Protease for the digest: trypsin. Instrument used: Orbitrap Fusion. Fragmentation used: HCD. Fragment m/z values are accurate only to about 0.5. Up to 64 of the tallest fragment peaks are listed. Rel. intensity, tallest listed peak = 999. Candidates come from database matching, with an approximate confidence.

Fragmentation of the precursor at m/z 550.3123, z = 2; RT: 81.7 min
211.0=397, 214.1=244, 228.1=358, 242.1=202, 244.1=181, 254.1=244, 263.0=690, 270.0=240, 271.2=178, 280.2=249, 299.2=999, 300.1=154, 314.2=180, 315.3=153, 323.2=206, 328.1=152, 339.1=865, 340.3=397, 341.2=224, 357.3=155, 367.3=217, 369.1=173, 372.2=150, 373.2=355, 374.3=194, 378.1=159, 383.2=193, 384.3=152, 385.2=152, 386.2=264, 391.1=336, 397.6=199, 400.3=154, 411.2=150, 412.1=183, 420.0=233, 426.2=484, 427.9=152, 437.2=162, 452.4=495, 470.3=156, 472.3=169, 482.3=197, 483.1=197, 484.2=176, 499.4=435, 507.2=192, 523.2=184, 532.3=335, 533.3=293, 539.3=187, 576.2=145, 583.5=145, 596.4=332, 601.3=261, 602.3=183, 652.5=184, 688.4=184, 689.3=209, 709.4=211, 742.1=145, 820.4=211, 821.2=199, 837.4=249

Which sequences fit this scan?
ANILSPIQLM
Confidence: very strong, 99%
Runners-up: none in contention

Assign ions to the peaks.
y2 (263.0), y3 (391.1), y5 (601.3), y6 (688.4), b3 (299.2), b4 (412.1), b5 (499.4), b6 (596.4), b7 (709.4), b8 (837.4), y3-H2O (373.2), b5-NH3 (482.3), b8-NH3 (820.4)

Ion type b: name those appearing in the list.
b3, b4, b5, b6, b7 and b8.

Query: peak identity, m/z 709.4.
m/z 709.4 = b7; the first 7 residues (ANILSPI), charge 1+.